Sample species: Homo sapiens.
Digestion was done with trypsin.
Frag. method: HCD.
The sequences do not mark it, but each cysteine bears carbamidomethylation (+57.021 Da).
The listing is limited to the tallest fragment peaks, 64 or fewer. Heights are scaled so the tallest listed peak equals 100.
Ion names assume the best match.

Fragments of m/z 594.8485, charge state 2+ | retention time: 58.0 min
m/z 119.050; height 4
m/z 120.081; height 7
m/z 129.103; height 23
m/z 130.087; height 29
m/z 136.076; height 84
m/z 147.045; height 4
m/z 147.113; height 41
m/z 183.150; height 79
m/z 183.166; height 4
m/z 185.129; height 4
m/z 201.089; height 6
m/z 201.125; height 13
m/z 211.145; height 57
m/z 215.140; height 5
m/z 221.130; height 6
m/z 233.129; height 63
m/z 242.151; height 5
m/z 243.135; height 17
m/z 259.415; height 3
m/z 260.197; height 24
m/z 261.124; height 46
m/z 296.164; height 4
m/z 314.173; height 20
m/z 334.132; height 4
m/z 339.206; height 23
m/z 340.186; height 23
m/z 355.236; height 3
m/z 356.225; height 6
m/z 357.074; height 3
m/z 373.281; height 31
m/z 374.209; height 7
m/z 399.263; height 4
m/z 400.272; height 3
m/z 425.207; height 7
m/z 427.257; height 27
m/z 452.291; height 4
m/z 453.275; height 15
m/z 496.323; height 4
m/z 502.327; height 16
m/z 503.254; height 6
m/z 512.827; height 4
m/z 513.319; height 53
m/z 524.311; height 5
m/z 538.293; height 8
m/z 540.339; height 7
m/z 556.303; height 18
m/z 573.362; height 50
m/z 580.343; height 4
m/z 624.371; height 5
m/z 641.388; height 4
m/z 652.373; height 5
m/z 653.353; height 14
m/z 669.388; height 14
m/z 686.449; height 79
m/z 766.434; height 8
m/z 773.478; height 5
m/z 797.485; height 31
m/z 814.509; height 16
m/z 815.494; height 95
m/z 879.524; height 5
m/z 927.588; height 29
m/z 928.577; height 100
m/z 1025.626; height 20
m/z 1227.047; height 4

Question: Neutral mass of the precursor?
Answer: That works out to 1187.682 Da: (m/z − 1.00728) × 2.

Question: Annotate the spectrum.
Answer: 129.103 = y1-H2O, 130.087 = y1-NH3, 136.076 = imm Y, 147.113 = y1, 183.150 = internal-PL-CO, 185.129 = internal-LA, 201.089 = internal-AE, 211.145 = internal-PL, 215.140 = internal-LQ(+0.98)-CO, 233.129 = a2, 243.135 = internal-LQ(+0.98), 260.197 = y2, 261.124 = b2, 314.173 = internal-Q(+0.98)LA, 340.186 = internal-PLQ(+0.98), 373.281 = y3, 374.209 = b3, 427.257 = internal-LQ(+0.98)LA, 453.275 = internal-PLQ(+0.98)L, 502.327 = y4, 503.254 = b4, 513.319 = y9^2, 524.311 = internal-PLQ(+0.98)LA, 573.362 = y5, 653.353 = internal-PLQ(+0.98)LAE, 686.449 = y6, 797.485 = y7-H2O, 815.494 = y7, 928.577 = y8, 1025.626 = y9

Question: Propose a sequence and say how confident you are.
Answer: YPLQ(+0.98)LAELLK
Chance of being right: 0.99

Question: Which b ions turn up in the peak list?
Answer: b2, b3 and b4.

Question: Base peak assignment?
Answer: m/z 928.577 is due to y8, that is, the last 8 residues (LQLAELLK), charge 1+.